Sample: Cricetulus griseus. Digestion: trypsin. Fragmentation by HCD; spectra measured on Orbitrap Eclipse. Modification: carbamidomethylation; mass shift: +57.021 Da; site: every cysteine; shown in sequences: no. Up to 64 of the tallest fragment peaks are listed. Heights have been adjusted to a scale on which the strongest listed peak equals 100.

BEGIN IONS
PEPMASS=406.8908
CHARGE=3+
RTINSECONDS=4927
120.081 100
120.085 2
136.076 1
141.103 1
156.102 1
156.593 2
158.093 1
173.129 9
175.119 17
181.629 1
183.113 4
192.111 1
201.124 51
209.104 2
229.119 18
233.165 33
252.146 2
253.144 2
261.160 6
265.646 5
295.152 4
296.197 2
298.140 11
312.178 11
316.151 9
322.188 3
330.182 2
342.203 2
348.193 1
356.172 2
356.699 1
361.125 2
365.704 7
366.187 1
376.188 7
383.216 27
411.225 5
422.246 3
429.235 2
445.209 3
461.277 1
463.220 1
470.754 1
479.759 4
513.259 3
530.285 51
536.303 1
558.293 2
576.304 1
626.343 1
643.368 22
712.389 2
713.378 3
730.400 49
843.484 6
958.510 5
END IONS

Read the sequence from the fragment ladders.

Neutral precursor mass: 1217.651 Da, from m/z 406.8908 at charge 3+.

Stepping through the y ions from the C-terminus, beginning from water plus a proton (19.018):
y1 175.119: +156.101 = R
y2 312.178: +137.059 = H
y3 383.216: +71.038 = A
y4 530.285: +147.069 = F
y5 643.368: +113.083 = L/I
y6 730.400: +87.032 = S
y7 843.484: +113.084 = L/I
y8 958.510: +115.026 = D
Remaining mass between the last y ion and MH+: 260.15 = a gap that may be F + L/I (this step gives no order)

b ions, from the N-terminus, starting at a proton (1.007):
b2 261.160: +260.153 = a gap that may be F + L/I (this step gives no order)
b3 376.188: +115.028 = D
b5 576.304: +200.116 = a gap that may be L/I + S, or T + V (this step gives no order)

Sequence with mass gaps: [260.153]DLSLFAHR. Read L as L or I.

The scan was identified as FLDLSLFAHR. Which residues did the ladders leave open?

- FL: calculated 260.152, observed 260.153
Its calculated mass is 1217.656 Da, and the precursor gives 1217.651.

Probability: 90%
Peak assignments:
| m/z | ion |
|---|---|
| 175.119 | y1 +R |
| 312.178 | y2 +H |
| 156.593 | y2^2 |
| 383.216 | y3 +A |
| 192.111 | y3^2 |
| 530.285 | y4 +F |
| 265.646 | y4^2 |
| 643.368 | y5 +L |
| 322.188 | y5^2 |
| 730.400 | y6 +S |
| 365.704 | y6^2 |
| 843.484 | y7 +L |
| 422.246 | y7^2 |
| 958.510 | y8 +D |
| 479.759 | y8^2 |
| 536.303 | y9^2 +L |
| 261.160 | b2 +FL |
| 376.188 | b3 +D |
| 576.304 | b5 +LS |
| 158.093 | y1-17 |
| 295.152 | y2-17 |
| 366.187 | y3-17 |
| 513.259 | y4-17 |
| 626.343 | y5-17 |
| 712.389 | y6-18 |
| 713.378 | y6-17 |
| 356.699 | y6-18^2 |
| 470.754 | y8-18^2 |
| 558.293 | b5-18 |
| 233.165 | a2 |
| 348.193 | a3 |
| 173.129 | internal LS-28 |
| 183.113 | internal LS-18 |
| 201.124 | internal LS |
| 209.104 | internal AH |
| 229.119 | internal LD |
| 298.140 | internal DLS-18 |
| 316.151 | internal DLS |
| 342.203 | internal LDL |
| 356.172 | internal FAH |
| 429.235 | internal LDLS |
| 461.277 | internal LSLF |
| 120.081 | Imm-F |